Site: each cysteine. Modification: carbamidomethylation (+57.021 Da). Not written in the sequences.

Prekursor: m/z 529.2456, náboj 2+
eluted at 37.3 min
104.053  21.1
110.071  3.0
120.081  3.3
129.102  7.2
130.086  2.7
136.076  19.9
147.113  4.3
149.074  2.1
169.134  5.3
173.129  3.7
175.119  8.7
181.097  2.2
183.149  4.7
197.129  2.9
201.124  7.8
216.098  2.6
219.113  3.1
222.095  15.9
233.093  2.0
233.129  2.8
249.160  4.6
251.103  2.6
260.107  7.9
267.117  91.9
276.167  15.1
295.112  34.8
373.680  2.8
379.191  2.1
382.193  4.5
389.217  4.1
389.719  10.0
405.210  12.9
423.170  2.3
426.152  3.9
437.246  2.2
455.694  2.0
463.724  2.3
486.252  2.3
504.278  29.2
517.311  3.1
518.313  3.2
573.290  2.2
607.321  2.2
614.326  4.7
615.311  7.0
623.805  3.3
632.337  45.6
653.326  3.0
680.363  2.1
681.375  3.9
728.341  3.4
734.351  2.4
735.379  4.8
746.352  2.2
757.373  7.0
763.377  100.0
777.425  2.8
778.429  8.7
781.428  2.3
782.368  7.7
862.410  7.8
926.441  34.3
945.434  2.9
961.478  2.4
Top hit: MYMQVETR [99%]
Molecular formula: C44H72N12O14S2 | Monoisotopic mass: 1056.4732 Da | Intensity explained: 71% | Cleavages seen: 7 of 7 | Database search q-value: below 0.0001 | Measured neutral mass: 1056.477 Da
Ion assignments: 175.119 = y1, 276.167 = y2, 405.210 = y3, 504.278 = y4, 632.337 = y5, 763.377 = y6, 382.193 = y6^2, 926.441 = y7, 463.724 = y7^2, 295.112 = b2, 426.152 = b3, 614.326 = y5-H2O, 615.311 = y5-NH3, 746.352 = y6-NH3, 373.680 = y6-NH3^2, 267.117 = a2, 260.107 = int(MQ), 423.170 = int(YMQ), 104.053 = M immonium, 136.076 = Y immonium

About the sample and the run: Sample source (organism): Cricetulus griseus. Recorded for this sample: strain: CHO-K1GS (non-antibody producing); material: cell pellet; medium: CD FortiCHO with 4 mM L-glutamine; treatment: cycloheximide before harvest; dose: 100 µg/ml for 5 min; time: 96 h (exponential phase). Peptides were generated by digestion with trypsin. Instrument: Orbitrap Eclipse (fragmentation by HCD).